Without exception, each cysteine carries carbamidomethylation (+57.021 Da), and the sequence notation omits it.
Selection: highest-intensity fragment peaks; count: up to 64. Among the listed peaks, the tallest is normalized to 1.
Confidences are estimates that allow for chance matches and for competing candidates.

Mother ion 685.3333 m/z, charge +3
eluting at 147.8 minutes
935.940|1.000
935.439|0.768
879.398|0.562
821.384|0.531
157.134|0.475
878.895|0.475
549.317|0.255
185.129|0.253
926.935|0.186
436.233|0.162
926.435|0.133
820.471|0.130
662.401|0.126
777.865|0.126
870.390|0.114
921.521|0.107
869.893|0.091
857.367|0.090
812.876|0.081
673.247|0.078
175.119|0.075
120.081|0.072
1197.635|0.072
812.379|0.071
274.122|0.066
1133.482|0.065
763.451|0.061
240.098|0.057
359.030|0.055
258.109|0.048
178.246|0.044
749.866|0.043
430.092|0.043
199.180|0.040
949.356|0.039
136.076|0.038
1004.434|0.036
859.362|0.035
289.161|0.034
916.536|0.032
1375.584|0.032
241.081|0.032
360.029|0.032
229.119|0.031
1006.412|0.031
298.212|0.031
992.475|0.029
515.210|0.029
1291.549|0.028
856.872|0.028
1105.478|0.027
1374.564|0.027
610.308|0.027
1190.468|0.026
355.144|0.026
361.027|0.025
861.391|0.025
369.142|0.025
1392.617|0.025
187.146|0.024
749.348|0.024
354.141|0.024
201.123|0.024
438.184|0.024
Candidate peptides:
#1 AILDSGYDFETGTILFNR and a sodium ion in place of a proton (+21.982 Da), position not fixed by the fragments: strong
Source protein: F-ATPase gamma subunit (CELE_Y69A2AR.18, Q95XJ0); Residues: 174-191; Taxon: Caenorhabditis elegans; Measured neutral mass: 2052.978 Da
Fragment matches: 175.12 (y1) | 289.16 (y2) | 436.23 (y3) | 549.32 (y4) | 662.40 (y5) | 763.45 (y6) | 820.47 (y7) | 921.52 (y8) | 1197.64 (y10) | 749.35 (y12^2+) | 777.87 (y13^2+) | 821.38 (y14^2+) | 878.90 (y15^2+) | 935.44 (y16^2+) | 185.13 (b2) | 298.21 (b3) | 857.37 (b8) | 1004.43 (b9) | 1133.48 (b10) | 1291.55 (b12) | 812.38 (y14-H2O^2+) | 812.88 (y14-NH3^2+) | 869.89 (y15-H2O^2+) | 870.39 (y15-NH3^2+) | 926.44 (y16-H2O^2+) | 926.94 (y16-NH3^2+) | 157.13 (a2) | 1105.48 (a10) | 201.12 (internal LD-CO) | 229.12 (internal LD) | 120.08 (F immonium) | 136.08 (Y immonium) | 879.40 (y15^2+ 13C) | 935.94 (y16^2+ 13C)

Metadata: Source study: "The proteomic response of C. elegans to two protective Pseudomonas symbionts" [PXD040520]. Source organism: Caenorhabditis elegans. Protease: trypsin. Precursors were fragmented using HCD; instrument: Orbitrap Fusion Lumos.